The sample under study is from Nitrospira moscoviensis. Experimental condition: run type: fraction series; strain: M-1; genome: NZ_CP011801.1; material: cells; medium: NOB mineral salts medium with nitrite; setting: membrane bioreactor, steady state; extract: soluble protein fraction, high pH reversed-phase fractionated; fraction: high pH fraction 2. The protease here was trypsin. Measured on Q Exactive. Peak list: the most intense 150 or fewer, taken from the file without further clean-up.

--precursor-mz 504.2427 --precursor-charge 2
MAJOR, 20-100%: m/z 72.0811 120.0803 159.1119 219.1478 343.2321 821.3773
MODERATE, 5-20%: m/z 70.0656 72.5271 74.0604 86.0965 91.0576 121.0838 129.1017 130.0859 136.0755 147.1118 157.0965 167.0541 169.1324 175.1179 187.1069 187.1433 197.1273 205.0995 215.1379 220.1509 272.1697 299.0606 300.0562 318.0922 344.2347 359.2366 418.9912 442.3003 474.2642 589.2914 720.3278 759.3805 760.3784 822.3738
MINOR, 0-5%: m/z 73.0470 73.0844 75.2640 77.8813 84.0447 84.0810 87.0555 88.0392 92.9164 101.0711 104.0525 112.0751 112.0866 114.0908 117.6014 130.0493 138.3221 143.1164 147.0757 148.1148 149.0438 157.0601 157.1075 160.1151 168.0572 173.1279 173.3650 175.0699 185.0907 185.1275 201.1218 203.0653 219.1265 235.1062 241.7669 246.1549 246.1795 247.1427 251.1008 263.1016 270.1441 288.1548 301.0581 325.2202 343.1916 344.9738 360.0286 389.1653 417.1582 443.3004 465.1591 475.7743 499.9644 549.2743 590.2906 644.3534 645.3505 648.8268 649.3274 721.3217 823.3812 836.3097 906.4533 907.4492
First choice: SVTMDDLAR
Confidence: 99%
Close rivals: none found
Bonds covered: 7 of 8
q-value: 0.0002
From protein: Transcriptional regulator (NITMOv2_3851, A0A0K2GH03)
Position in protein: 41-49
Neutral mass: 1006.471 Da
Fragment ions: 72.0811 imm V, 73.0844 imm V 13C, 74.0604 imm T, 86.0965 imm L/I, 88.0392 imm D, 104.0525 imm M, 112.0866 imm R-NH3, 157.1075 y1-H2O, 159.1119 a2, 160.1151 a2 13C, 175.1179 y1, 187.1069 b2, 246.1549 y2, 270.1441 b3-H2O, 288.1548 b3, 359.2366 y3, 474.2642 y4, 589.2914 y5, 590.2906 y5 13C, 720.3278 y6, 821.3773 y7, 822.3738 y7 13C, 823.3812 y7 13C2
Another precursor seems to contribute: VFDSDVPVK (2+, m/z 503.26): 147.1118 y1, 246.1795 y2, 247.1427 b2, 343.2321 y3, 442.3003 y4, 644.3534 y6, 759.3805 y7, 906.4533 y8